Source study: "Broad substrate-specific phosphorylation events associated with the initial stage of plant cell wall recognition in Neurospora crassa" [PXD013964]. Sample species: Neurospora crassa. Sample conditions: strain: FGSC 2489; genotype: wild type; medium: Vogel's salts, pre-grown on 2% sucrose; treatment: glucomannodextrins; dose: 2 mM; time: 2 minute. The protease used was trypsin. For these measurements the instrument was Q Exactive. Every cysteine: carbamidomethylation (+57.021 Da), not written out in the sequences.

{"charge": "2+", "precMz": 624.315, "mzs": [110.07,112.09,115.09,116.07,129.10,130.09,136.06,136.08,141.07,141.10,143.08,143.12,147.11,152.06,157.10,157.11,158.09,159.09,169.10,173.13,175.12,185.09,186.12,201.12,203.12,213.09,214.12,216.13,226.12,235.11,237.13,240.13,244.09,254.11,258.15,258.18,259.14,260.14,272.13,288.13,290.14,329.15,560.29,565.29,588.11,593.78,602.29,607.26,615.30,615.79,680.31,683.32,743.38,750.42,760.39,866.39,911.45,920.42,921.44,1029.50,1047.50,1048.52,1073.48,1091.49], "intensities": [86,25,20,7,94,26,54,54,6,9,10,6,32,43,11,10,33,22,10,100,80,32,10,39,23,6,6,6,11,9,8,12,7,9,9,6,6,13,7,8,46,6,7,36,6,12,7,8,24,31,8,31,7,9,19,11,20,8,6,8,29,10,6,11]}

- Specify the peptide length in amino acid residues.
  It has 10 residues.

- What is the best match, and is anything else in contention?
  RPQWDSTTTR
Match confidence: 90%

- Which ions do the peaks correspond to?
  112.09 → imm R-NH3
158.09 → y1-NH3
159.09 → imm W
175.12 → y1
237.13 → b2-NH3
565.29 → y5
615.30 → p-H2O^2
615.79 → p-NH3^2
680.31 → y6
683.32 → b5
866.39 → y7
1073.48 → b9
1091.49 → y9